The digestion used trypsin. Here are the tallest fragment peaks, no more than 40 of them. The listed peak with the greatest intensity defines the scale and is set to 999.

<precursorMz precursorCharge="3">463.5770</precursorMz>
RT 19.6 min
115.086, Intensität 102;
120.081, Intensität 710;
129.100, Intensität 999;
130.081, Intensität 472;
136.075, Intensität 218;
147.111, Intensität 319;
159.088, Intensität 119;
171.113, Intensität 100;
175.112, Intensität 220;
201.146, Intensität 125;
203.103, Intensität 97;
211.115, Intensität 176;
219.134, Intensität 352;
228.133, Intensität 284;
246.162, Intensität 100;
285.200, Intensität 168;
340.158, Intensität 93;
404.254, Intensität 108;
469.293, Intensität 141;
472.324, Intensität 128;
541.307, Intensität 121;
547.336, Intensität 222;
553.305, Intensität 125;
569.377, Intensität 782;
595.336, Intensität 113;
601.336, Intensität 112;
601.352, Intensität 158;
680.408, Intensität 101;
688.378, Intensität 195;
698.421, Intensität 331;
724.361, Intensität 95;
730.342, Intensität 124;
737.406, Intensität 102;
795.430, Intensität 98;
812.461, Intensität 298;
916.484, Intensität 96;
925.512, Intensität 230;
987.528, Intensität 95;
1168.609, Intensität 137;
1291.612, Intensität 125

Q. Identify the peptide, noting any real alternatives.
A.
#1 TTQAADIFHSGIK (prob. 99%)

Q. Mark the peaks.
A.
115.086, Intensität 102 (none);
120.081, Intensität 710 (imm(F));
129.100, Intensität 999 (none);
130.081, Intensität 472 (none);
136.075, Intensität 218 (none);
147.111, Intensität 319 (y1);
159.088, Intensität 119 (none);
171.113, Intensität 100 (none);
175.112, Intensität 220 (none);
201.146, Intensität 125 (none);
203.103, Intensität 97 (b2);
211.115, Intensität 176 (none);
219.134, Intensität 352 (none);
228.133, Intensität 284 (none);
246.162, Intensität 100 (none);
285.200, Intensität 168 (none);
340.158, Intensität 93 (none);
404.254, Intensität 108 (y4);
469.293, Intensität 141 (none);
472.324, Intensität 128 (none);
541.307, Intensität 121 (y5);
547.336, Intensität 222 (none);
553.305, Intensität 125 (none);
569.377, Intensität 782 (none);
595.336, Intensität 113 (none);
601.336, Intensität 112 (none);
601.352, Intensität 158 (none);
680.408, Intensität 101 (none);
688.378, Intensität 195 (y6);
698.421, Intensität 331 (none);
724.361, Intensität 95 (none);
730.342, Intensität 124 (none);
737.406, Intensität 102 (none);
795.430, Intensität 98 (none);
812.461, Intensität 298 (none);
916.484, Intensität 96 (y8);
925.512, Intensität 230 (none);
987.528, Intensität 95 (y9);
1168.609, Intensität 137 (y11-H2O);
1291.612, Intensität 125 (none)

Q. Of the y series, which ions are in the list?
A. y1, y4, y5, y6, y8 and y9.

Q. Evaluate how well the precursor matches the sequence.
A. The computed m/z is 463.5771; the error is therefore -0.3 ppm.